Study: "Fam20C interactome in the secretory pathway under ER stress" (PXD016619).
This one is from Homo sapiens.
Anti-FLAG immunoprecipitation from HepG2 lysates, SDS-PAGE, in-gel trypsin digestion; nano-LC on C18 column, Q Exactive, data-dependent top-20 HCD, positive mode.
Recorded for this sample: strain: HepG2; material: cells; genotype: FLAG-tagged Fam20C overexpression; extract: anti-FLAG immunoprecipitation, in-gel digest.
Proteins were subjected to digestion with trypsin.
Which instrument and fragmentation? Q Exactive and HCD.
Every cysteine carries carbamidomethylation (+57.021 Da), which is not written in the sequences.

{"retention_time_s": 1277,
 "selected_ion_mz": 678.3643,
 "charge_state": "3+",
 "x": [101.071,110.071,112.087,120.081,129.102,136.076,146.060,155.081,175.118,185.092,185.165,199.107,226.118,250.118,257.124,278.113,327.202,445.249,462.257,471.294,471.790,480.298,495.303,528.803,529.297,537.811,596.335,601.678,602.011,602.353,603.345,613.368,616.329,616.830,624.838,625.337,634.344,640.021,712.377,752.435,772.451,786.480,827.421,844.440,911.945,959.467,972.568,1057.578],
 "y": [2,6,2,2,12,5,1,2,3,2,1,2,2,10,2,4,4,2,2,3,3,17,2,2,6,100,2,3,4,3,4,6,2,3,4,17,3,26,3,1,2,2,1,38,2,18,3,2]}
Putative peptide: DPGALRPHDPAHRPLLRD
Match confidence: 60%
Annotated peaks:
ion	m/z
imm H	110.071
imm R-NH3	112.087
int(PG)	155.081
a2	185.092
int(PGA)	226.118
y7-NH3(2+)	445.249
int(PAHR)	462.257
int(PGALR)	495.303
y9-H2O(2+)	528.803
y9-NH3(2+)	529.297
y9(2+)	537.811
y5-NH3	596.335
y5	613.368
y17(3+)	640.021
y12(2+)	712.377
y6-NH3	752.435
b8-NH3	827.421
b8	844.440
b9	959.467
y9-NH3	1057.578